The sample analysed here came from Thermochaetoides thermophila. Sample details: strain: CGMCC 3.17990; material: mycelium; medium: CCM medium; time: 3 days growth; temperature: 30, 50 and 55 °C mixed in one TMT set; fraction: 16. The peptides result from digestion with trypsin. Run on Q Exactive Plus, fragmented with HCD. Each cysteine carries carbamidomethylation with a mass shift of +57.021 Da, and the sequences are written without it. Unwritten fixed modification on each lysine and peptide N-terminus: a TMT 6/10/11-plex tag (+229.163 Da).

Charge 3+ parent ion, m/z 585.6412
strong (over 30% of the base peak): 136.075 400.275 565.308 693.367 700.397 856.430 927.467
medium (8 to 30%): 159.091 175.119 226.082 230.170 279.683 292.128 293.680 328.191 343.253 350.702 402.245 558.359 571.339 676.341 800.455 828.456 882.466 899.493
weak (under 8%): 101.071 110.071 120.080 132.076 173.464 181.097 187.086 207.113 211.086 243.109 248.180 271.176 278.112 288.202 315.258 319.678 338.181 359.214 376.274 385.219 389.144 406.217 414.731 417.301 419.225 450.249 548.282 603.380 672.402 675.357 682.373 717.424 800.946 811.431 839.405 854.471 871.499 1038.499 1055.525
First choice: LGWNQAYQYNLR
Conf.: 99%
PTMs: only the fixed ones | Molecular formula: C78[13C]4H120N21[15N]O21 | Monoisotopic mass: 1753.9103 Da | Matched intensity: 74% | Bonds covered: 10 of 11 | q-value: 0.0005 | Organism: Chaetomium thermophilum | Precursor neutral mass: 1753.902 Da | Residues whose order the peaks leave open: W3-N4
Identified fragments: 101.071 = imm. Q, 136.075 = imm. Y, 159.091 = imm. W, 175.119 = y1, 230.170 = tag ion, 243.109 = internal NQ, 271.176 = y2-NH3, 278.112 = internal YN, 288.202 = y2, 292.128 = internal YQ, 315.258 = a1, 343.253 = b1, 385.219 = y3-NH3, 400.275 = b2, 402.245 = y3, 548.282 = y4-NH3, 558.359 = a3, 565.308 = y4, 672.402 = a4, 676.341 = y5-NH3, 693.367 = y5, 700.397 = b4, 800.455 = a5, 811.431 = b5-NH3, 828.456 = b5, 839.405 = y6-NH3, 856.430 = y6, 871.499 = a6, 882.466 = b6-NH3, 899.493 = b6, 927.467 = y7, 1038.499 = y8-NH3, 1055.525 = y8